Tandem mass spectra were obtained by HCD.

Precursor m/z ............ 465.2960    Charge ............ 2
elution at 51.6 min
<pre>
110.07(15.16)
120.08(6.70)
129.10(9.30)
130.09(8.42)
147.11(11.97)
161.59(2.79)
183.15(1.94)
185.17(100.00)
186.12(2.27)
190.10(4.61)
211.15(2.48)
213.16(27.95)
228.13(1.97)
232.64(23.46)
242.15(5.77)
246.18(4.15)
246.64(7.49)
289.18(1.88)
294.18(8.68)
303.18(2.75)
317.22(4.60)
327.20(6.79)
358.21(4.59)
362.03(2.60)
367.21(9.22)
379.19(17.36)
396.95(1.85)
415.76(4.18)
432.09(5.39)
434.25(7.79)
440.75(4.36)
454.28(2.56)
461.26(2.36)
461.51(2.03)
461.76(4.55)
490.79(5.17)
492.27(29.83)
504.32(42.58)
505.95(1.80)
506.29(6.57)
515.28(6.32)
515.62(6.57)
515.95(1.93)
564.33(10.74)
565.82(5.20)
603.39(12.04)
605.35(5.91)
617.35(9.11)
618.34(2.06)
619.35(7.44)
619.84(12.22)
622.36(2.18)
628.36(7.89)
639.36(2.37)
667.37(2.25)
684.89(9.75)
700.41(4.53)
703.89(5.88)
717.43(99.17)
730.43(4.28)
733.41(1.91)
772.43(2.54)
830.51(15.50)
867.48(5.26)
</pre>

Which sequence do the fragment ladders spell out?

In neutral form, the 2+ precursor at m/z 465.2960 has a mass of 928.577 Da.

In the y series, reading runs from the C-terminus and begins at water plus a proton (19.018):
y1 147.11: +128.09 = K
y2 294.18: +147.07 = F
y4 504.32: +210.14 = possibly L/I + P (order not shown)
y5 603.39: +99.07 = V
y6 717.43: +114.04 = N
y7 830.51: +113.08 = L/I
Gap from the last y ion to MH+: 99.07 = V

We read the b series from the N-terminus, starting from a proton (1.007):
b2 213.16: +212.15 = possibly L/I + V (order not shown)
b3 327.20: +114.04 = N

Putting the steps together: VLNV<210.14>FK. This is not a full sequence. Mass does not tell L from I, so L stands for either.

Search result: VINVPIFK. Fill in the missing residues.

210.14: PI, 210.137 by calculation
Its calculated mass is 928.575 Da, and the precursor gives 928.577.

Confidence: 99%
Identified fragments: [(185.17, "a2"), (717.43, "y6"), (504.32, "y4"), (213.16, "b2"), (830.51, "y7"), (603.39, "y5"), (147.11, "y1"), (129.10, "y1-H2O"), (294.18, "y2"), (130.09, "y1-NH3"), (327.20, "b3"), (120.08, "F immonium"), (358.21, "internal PIF"), (700.41, "y6-NH3"), (415.76, "y7 2+"), (211.15, "internal PI"), (228.13, "internal IN"), (183.15, "internal PI-CO")]